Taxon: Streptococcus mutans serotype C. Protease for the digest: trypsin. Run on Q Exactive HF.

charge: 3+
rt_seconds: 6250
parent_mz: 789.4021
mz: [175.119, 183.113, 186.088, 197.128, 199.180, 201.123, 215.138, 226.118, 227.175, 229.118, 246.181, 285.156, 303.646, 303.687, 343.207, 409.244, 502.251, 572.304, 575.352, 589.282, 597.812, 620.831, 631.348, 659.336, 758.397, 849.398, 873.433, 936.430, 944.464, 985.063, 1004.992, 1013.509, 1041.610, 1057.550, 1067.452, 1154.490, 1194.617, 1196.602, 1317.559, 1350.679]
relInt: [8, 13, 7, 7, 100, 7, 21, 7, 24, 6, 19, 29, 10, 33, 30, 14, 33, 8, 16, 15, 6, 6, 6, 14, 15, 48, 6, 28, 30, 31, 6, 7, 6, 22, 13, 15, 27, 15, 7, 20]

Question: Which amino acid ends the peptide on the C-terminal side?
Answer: K, that is, lysine.

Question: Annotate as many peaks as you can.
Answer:
y2 246.181
y3 409.244
y4 572.304
y5 659.336
y6 758.397
y7 873.433
y8 944.464
y9 1057.550
y10 1194.617
y10++ 597.812
y12 1350.679
b2 227.175
a2 199.180
int(LD-CO) 201.123
int(LD) 229.118

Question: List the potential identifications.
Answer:
  LLDNGNFELGVHIADVSYYVK 99%

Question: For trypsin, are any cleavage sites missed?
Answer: The peptide contains none.

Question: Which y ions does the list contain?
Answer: y2, y3, y4, y5, y6, y7, y8, y9, y10 and y12.

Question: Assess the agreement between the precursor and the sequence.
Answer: The expected m/z is 789.4057, making the error -4.6 ppm.